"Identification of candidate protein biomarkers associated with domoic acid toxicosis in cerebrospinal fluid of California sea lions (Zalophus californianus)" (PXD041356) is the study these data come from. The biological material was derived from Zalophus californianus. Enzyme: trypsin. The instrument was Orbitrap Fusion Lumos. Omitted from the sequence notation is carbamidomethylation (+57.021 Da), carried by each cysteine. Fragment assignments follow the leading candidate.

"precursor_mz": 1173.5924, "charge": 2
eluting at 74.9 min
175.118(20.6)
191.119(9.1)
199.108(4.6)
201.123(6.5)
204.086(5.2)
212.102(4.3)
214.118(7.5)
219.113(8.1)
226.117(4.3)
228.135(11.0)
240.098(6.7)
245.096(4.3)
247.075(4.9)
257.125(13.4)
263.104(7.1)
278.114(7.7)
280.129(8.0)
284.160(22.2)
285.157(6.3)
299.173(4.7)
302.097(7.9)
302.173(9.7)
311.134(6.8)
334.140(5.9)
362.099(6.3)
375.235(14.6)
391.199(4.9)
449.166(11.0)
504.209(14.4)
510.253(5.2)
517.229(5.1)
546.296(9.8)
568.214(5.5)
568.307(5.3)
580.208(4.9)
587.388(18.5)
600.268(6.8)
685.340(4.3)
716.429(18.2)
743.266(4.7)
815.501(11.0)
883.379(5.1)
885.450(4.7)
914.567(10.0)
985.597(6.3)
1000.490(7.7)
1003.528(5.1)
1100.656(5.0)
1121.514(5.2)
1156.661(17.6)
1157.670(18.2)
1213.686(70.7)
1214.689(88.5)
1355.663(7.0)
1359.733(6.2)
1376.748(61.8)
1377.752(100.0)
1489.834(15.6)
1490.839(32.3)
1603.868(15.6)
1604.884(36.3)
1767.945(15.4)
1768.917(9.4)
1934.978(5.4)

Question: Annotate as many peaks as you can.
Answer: 175.118 y1 +R, 375.235 y3 +TV, 587.388 y5 +LV, 716.429 y6 +E, 815.501 y7 +V, 914.567 y8 +V, 985.597 y9 +A, 1156.661 y11 +GN, 1213.686 y12 +G, 1376.748 y13 +Y, 1489.834 y14 +L, 1603.868 y15 +N, 219.113 b2 +FA, 334.140 b3 +D, 449.166 b4 +D, 580.208 b5 +M, 743.266 b6 +Y, 1359.733 y13-NH3, 191.119 a2, 278.114 int(YGG), 285.157 int(NAV), 302.097 int(ADD), 362.099 int(DDM), 391.199 int(YNL), 1157.670 y11+i, 1214.689 y12+i, 1377.752 y13+i

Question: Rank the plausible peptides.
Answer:
- FADDMYNLYGGNAVVELVTVR [90%]

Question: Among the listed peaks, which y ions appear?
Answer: y1, y3, y5, y6, y7, y8, y9, y11, y12, y13, y14 and y15.